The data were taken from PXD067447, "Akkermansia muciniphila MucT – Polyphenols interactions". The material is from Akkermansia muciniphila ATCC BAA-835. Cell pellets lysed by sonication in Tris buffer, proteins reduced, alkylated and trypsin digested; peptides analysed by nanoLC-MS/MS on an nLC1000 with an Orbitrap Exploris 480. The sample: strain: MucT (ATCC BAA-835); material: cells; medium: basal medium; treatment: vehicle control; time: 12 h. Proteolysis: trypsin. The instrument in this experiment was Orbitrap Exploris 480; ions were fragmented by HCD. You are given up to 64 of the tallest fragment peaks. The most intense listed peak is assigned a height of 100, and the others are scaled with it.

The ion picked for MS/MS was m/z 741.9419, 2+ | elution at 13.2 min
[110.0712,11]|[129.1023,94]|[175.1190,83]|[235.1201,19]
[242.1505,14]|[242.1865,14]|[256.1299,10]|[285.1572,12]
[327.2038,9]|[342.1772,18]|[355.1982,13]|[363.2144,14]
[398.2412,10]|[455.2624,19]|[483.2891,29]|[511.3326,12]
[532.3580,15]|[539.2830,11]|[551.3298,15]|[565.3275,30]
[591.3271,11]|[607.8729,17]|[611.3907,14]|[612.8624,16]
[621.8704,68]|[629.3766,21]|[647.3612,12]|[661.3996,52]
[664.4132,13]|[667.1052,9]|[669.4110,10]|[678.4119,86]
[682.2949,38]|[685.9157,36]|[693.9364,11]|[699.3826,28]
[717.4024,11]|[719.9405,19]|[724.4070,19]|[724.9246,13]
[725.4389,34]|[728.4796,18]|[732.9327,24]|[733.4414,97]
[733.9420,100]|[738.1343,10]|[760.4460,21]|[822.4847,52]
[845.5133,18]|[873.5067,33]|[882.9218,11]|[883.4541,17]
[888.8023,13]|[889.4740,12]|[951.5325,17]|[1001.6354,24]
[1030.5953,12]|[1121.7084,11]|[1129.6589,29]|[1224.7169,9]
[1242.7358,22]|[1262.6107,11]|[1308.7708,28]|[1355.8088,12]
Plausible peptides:
1) IQLRVPDEKTKR | high
Mods: none
Intensity explained: 20%
Bond coverage: 5 of 11
Species: Akkermansia muciniphila
Observed mass: 1481.869 Da
Assignments: 175.1190 y1 | 532.3580 y4 | 661.3996 y5 | 242.1505 b2 | 511.3326 b4 | 822.4847 b7 | 951.5325 b8 | 1308.7708 b11 | 1224.7169 y10-NH3 | 612.8624 y10-NH3²⁺ | 732.9327 p-H2O²⁺